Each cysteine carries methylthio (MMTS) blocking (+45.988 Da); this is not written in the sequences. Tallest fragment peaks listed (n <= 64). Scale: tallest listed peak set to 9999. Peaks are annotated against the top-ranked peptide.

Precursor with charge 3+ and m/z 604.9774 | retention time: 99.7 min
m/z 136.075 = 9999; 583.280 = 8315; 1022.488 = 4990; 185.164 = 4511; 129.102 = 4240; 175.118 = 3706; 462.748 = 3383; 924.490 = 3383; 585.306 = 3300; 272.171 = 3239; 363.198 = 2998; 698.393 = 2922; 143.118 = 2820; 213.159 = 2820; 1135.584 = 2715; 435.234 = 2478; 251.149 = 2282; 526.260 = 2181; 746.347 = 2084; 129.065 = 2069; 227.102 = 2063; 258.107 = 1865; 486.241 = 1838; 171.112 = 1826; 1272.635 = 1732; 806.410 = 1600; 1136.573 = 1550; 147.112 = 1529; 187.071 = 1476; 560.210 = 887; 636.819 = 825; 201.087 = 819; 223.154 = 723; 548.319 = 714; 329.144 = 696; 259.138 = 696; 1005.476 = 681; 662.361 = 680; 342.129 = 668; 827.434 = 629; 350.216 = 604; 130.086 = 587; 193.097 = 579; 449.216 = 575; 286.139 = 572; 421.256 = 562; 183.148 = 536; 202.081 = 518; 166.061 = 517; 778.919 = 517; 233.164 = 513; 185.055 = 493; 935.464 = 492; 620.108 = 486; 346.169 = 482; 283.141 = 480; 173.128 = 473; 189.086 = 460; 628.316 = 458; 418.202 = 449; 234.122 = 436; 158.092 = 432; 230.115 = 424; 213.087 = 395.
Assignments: 175.118 is y1, 272.171 is y2, 435.234 is y3, 548.319 is y4, 662.361 is y5, 806.410 is y7, 935.464 is y8, 1022.488 is y9, 1135.584 is y10, 1272.635 is y11, 636.819 is y11^2, 129.065 is b2, 258.107 is b3, 329.144 is b4, 158.092 is y1-NH3, 418.202 is y3-NH3, 230.115 is a3, 350.216 is int VIH, 421.256 is int AVIH, 136.075 is Imm-Y
Suggested sequence: AGEAVIHLSEGSNLYPR
Confidence: firm, 99%
Modifications: none | Chemical formula: C79H125N23O26 | Calculated mass: 1811.9166 Da | Precursor mass error: -3.4 ppm | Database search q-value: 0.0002 | Organism: Saccharomyces cerevisiae | Precursor neutral mass: 1811.910 Da | Residues whose order the peaks leave open: A1-G2, V5-I6, G11-S12

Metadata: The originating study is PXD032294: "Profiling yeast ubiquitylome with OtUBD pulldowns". Derived from Saccharomyces cerevisiae. Recorded for this sample: material: whole cell lysate, affinity pulldown eluate; medium: YPD; time: mid-exponential phase. Proteolytic enzyme: trypsin. Spectra from Q Exactive.